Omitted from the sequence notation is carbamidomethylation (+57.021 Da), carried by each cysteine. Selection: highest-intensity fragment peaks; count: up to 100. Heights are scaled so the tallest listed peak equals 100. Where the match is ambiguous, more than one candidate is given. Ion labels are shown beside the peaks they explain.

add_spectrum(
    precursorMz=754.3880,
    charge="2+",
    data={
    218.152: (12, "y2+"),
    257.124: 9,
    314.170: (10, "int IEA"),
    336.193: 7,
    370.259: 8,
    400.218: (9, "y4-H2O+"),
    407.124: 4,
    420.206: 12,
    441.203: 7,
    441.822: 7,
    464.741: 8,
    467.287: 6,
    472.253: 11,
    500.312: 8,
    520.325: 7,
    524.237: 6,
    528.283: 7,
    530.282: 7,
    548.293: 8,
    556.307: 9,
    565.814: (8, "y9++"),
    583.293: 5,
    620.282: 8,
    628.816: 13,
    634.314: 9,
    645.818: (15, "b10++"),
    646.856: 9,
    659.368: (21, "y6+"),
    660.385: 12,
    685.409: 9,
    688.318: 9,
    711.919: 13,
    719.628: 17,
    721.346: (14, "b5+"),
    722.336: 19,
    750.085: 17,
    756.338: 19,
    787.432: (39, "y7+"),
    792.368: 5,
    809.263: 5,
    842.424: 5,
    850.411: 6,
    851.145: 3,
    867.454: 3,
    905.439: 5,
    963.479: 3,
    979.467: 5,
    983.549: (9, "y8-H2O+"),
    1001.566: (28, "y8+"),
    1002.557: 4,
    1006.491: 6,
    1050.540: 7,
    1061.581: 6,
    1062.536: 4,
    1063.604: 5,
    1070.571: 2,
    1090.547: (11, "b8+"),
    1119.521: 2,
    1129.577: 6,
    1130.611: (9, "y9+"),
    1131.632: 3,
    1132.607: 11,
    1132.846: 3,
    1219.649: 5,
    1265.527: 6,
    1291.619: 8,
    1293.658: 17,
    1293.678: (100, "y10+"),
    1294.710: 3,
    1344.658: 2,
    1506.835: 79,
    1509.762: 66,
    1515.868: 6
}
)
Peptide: DVYEK[hydroxyisobutyryl]QQIEAAK
Assignment confidence: good
Mods: hydroxyisobutyrylation on K5 | Calculated monoisotopic mass: 1506.7566 Da | Error: +3.2 ppm | Intensity explained: 33% | Backbone bonds with an ion: 7 of 11 | Organism: Mus musculus | Measured neutral mass: 1506.761 Da | Residues the ladder does not order: D1-V2, Q7-I8, E9-A10, A11-K12

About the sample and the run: organism=Mus musculus. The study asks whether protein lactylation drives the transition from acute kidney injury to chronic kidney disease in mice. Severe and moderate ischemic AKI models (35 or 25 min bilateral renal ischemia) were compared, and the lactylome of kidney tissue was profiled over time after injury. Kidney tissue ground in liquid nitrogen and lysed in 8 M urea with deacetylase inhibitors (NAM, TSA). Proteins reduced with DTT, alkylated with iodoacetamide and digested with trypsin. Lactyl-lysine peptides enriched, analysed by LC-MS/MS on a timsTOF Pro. The sample: material: kidney. The digest was prepared with trypsin. Source instrument: timsTOF Pro. These are deconvoluted peaks, so an ion of higher charge, the precursor included, can appear at its 1+ m/z.